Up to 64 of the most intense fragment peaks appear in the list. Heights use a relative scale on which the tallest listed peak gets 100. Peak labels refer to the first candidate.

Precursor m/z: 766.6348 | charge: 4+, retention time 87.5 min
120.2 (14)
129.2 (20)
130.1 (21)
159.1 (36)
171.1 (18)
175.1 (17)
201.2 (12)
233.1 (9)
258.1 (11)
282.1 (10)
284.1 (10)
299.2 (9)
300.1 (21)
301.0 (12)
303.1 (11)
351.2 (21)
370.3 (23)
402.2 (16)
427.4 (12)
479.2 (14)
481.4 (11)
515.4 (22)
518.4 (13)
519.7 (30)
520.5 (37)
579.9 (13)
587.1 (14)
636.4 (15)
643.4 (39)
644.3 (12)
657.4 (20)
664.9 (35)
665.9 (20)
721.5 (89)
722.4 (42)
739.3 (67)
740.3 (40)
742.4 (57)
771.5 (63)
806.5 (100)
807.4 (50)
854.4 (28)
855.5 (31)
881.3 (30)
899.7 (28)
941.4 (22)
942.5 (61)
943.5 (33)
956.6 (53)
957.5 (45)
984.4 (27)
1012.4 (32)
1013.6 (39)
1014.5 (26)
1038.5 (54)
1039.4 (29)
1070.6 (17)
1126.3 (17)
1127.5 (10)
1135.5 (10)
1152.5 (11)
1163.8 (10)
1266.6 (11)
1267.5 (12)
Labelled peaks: b14^2 806.5, b12^2 or y6-H2O 721.5, y6 739.3, y9 1038.5, b16^2 956.6, y6 isotope 740.3, b17^2 1013.6, Imm-W 159.1, y9^2 519.7, y9 isotope 1039.4, b15^2 899.7, y7 854.4, y25^3 984.4, y6^2 370.3, y8 941.4, y1-NH3 130.1, y3 351.2, b11^2 657.4, b2 171.1, y4 479.2, Imm-F 120.2, y10 1152.5, y11 1266.6, y10-NH3 1135.5, b3 284.1
Candidates:
  IGLAEELRHM(ox)FQVAWNNPSDPYKGFK	0.98
Mods: oxidation on M10
Chemical formula: C140H207N37O39S
Calculated monoisotopic mass: 3062.5073 Da
Matched intensity: 47%
Bond coverage: 13 of 25
Protein: acetyl-CoA carboxylase (LOC108715603, A0A1L8HZX3)
Organism: Xenopus laevis
Residues whose order the peaks leave open: A4-F11, Q12-A14, P21-Y22, G24-K26

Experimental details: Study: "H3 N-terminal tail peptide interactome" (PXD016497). Origin (species): Xenopus laevis. Sample conditions: material: egg extract; extract: biotinylated H3.3 N-terminal tail peptide pull-down, streptavidin beads. Proteins were digested with trypsin. The peptide ions were fragmented by HCD; the mass spectrometer was Orbitrap Fusion. The fragment scans are low resolution (about ±0.5 m/z).